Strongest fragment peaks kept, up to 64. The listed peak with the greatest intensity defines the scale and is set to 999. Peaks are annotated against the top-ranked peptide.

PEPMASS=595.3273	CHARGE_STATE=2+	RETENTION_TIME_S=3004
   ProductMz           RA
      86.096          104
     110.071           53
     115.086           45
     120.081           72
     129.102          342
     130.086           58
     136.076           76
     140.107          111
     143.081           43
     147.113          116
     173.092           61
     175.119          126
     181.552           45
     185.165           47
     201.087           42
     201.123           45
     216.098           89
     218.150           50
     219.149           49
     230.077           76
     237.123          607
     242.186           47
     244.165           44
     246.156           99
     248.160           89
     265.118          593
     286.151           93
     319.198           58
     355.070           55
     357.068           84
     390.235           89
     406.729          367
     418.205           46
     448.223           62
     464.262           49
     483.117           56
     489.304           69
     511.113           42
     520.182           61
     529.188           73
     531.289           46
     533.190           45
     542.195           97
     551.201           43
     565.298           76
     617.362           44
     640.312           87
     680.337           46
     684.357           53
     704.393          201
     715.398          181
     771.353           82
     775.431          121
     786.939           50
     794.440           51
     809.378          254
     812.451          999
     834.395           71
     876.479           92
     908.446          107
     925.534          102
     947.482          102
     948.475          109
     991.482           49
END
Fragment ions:
* 86.096 = immonium L/I
* 129.102 = y1-18
* 130.086 = y1-17
* 136.076 = immonium Y
* 147.113 = y1
* 237.123 = a2
* 248.160 = y2
* 265.118 = b2
* 406.729 = y7^2+
* 565.298 = internal PPK(prop)GE
* 715.398 = y6
* 794.440 = y7-18
* 812.451 = y7
* 925.534 = y8
Best candidate: TYIPPK(prop)GETK - 0.90
Modifications: propionylation on K6
Error: +0.8 ppm
Intensity explained: 51%
Bonds covered: 5 of 9
Order not fixed by the main ion series: T1-Y2, P5-E8

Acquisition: The study's record names Escherichia coli and Homo sapiens. The proteins were cleaved with trypsin. Note that the data were acquired on Orbitrap Eclipse with HCD fragmentation.